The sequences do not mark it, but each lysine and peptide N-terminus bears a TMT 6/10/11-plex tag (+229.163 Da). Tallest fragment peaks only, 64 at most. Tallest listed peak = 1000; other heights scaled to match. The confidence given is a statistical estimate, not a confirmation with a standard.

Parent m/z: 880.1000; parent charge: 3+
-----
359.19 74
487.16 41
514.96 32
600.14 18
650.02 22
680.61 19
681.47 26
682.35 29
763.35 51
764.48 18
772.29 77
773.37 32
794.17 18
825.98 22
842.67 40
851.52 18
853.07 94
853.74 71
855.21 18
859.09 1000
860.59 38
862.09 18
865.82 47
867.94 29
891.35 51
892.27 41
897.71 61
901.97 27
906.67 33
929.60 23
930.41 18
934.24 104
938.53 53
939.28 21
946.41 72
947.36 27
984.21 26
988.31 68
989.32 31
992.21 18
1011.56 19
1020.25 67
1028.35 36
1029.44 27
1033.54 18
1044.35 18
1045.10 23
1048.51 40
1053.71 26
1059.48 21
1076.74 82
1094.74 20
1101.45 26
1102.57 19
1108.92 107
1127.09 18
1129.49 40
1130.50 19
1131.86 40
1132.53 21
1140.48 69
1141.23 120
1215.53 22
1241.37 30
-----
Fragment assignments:
| m/z | ion |
|---|---|
| 359.19 | y3 |
| 487.16 | y4 |
| 763.35 | y6 |
| 764.48 | y6 iso1 |
| 772.29 | b5 |
| 773.37 | b5 iso1 |
| 825.98 | y13(2+) |
| 891.35 | y7 |
| 934.24 | y15(2+) |
| 938.53 | b14(2+) |
| 988.31 | b7 |
| 989.32 | b7 iso1 |
| 1028.35 | y8 |
| 1029.44 | y8 iso1 |
| 1076.74 | b16(2+) |
| 1101.45 | b8 |
| 1102.57 | b8 iso1 |
| 1129.49 | y9 |
| 1130.50 | y9 iso1 |
| 1140.48 | b17(2+) |
| 1141.23 | y18(2+) |
| 1215.53 | b9 |
Putative peptide: AGWLDSELNM[Oxidation]FTHQYLQPSR, 0.99
PTMs: oxidation on M10
Error: -2.5 ppm
Bonds covered: 11 of 19
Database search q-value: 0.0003
Protein: Mitofusin-2 (MFN2, O95140)
Protein positions: 738-757

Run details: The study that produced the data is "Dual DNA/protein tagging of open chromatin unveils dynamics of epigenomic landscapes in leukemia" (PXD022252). Organism of origin: Homo sapiens. The sample: material: nuclear lysate; extract: streptavidin enrichment of biotin-tagged chromatin proteins. Enzymatic digestion was performed using trypsin. Fragmentation was carried out by CID, with LTQ Orbitrap as the instrument. Low-resolution MS/MS; allow 0.5 m/z on fragment masses.